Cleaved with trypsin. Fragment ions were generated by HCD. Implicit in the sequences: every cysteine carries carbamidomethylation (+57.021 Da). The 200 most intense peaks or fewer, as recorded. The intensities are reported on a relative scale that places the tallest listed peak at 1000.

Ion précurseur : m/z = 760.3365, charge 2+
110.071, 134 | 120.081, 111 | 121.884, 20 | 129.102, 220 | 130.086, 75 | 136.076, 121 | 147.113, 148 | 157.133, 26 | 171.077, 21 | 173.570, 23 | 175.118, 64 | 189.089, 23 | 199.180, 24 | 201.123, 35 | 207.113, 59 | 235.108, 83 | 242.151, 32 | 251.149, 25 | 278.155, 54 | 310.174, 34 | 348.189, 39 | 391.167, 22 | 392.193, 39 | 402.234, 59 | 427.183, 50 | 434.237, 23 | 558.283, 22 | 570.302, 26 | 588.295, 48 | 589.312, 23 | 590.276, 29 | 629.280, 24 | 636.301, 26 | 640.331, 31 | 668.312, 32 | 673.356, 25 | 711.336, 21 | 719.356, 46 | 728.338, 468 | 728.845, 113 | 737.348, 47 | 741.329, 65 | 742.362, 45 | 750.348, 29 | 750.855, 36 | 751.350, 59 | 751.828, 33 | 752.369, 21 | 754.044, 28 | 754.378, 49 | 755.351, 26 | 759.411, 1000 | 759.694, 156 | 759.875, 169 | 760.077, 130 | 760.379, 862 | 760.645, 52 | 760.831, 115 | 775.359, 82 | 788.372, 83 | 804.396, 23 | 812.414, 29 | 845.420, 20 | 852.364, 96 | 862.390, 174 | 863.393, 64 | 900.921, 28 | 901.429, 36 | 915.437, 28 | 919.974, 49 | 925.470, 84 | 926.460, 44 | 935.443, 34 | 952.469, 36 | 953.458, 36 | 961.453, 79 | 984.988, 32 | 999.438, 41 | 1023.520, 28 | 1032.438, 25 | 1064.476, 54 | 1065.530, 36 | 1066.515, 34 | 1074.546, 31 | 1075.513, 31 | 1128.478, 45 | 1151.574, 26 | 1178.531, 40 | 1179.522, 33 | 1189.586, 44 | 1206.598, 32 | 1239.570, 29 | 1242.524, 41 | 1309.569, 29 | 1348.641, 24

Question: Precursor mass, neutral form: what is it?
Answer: It comes to 1518.658 Da, via (m/z − 1.00728) × 2.

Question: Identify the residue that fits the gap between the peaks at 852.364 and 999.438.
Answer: The gap amounts to 147.074; the matching residue is phenylalanine (F) at residue mass 147.068.

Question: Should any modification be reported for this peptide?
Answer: Yes, the peptide bears oxidation on M2.

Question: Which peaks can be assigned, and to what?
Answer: [(147.113, "y(1)+"), (278.155, "y(2)+"), (392.193, "y(3)+"), (668.312, "y(5)+"), (590.276, "b(6)+"), (737.348, "b(7)+"), (852.364, "b(8)+"), (999.438, "b(9)+"), (1128.478, "b(10)+"), (1242.524, "b(11)+"), (129.102, "y(1)-H2O+"), (130.086, "y(1)-NH3+"), (788.372, "b(8)-CH4SO+"), (935.443, "b(9)-CH4SO+"), (1064.476, "b(10)-CH4SO+"), (1178.531, "b(11)-CH4SO+"), (1309.569, "b(12)-CH4SO+"), (728.338, "p-CH4SO++"), (751.828, "p-NH3++"), (120.081, "imm F"), (728.845, "p-CH4SO++ isotope")]

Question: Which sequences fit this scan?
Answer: RM[Oxidation]AGSAFDFENMK
Assignment confidence: confident

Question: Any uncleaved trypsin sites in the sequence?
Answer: 1, located after R1.